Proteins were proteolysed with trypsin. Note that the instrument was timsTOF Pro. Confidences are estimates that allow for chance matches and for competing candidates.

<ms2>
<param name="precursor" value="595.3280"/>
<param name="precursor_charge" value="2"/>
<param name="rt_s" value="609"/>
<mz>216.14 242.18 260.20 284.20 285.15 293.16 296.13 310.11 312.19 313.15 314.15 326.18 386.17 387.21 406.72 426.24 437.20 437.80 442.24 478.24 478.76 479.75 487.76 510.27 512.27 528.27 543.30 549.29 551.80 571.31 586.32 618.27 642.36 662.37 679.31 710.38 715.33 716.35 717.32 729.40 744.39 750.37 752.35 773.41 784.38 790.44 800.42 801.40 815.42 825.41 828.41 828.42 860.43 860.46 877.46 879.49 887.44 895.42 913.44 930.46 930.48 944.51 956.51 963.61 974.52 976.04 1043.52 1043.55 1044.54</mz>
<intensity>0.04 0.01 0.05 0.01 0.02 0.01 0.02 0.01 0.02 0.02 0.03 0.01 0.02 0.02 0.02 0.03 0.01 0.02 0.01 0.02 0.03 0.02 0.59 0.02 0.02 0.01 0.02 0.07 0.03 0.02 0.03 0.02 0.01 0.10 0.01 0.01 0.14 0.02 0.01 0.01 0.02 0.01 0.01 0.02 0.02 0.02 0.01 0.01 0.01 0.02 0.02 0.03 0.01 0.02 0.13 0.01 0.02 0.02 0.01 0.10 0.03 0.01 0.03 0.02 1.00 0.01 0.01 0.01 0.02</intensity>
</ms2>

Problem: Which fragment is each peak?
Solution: {"y2": 260.20, "y5": 549.29, "y6": 662.37, "y7": 790.44, "y8": 877.46, "y9": 974.52, "y9²⁺": 487.76, "y10²⁺": 551.80, "b2": 216.14, "b5": 528.27, "b8": 815.42, "b9": 930.46, "b10": 1043.55, "y7-NH3": 773.41, "y7-NH3²⁺": 387.21, "y8-NH3": 860.43, "y9-H2O": 956.51, "y9-H2O²⁺": 478.76, "y10-NH3²⁺": 543.30, "b5-H2O": 510.27, "b7-H2O": 710.38, "b9-NH3": 913.44, "prec-H2O²⁺": 586.32, "PSQ internal": 313.15, "PSQL internal": 426.24}

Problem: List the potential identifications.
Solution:
1. SKPSQLSSDIK (0.99)

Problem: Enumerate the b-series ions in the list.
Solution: b2, b5, b8, b9 and b10.

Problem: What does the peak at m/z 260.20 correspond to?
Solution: The peak at m/z 260.20 is y2: the last 2 residues (IK), charge 1+.